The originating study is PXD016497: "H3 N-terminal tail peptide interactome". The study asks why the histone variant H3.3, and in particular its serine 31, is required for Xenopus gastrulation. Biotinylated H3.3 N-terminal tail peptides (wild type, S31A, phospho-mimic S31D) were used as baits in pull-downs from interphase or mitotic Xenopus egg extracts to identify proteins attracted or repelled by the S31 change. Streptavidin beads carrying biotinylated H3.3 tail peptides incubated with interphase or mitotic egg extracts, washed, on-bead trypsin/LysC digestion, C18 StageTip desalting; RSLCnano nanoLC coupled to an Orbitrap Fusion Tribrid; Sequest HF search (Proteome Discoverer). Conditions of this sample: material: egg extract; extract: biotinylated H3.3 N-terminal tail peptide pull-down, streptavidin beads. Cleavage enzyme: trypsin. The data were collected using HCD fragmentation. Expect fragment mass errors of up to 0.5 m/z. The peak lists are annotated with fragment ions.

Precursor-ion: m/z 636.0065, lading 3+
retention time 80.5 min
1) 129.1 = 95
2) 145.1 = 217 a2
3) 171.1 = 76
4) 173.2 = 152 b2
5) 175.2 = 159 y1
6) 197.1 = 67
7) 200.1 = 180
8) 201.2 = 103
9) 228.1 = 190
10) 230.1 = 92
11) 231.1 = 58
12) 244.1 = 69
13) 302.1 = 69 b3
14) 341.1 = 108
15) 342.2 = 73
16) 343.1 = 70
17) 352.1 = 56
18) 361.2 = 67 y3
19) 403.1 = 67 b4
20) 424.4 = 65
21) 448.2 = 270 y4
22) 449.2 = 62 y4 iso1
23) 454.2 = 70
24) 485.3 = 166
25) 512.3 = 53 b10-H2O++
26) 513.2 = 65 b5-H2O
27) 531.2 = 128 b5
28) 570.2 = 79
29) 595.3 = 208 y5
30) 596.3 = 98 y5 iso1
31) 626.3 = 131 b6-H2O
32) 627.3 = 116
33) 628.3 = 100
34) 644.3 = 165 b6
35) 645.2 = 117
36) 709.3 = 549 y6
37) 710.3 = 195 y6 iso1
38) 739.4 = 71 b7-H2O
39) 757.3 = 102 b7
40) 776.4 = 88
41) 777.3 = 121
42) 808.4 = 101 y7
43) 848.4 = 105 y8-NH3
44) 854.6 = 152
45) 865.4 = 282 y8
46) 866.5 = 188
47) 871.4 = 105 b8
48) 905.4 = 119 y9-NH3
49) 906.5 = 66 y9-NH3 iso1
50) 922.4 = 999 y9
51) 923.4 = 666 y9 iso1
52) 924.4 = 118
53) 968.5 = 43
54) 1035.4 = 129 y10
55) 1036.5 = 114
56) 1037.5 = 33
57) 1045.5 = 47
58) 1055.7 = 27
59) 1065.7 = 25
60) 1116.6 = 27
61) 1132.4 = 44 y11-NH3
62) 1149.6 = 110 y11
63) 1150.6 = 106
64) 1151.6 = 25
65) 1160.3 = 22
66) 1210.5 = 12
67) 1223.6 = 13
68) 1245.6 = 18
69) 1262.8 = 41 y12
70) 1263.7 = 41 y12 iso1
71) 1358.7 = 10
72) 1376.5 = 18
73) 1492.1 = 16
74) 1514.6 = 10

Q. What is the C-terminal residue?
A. R, arginine.

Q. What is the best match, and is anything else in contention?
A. TAETQLLNIGGVNFSSVR [secure, 99%]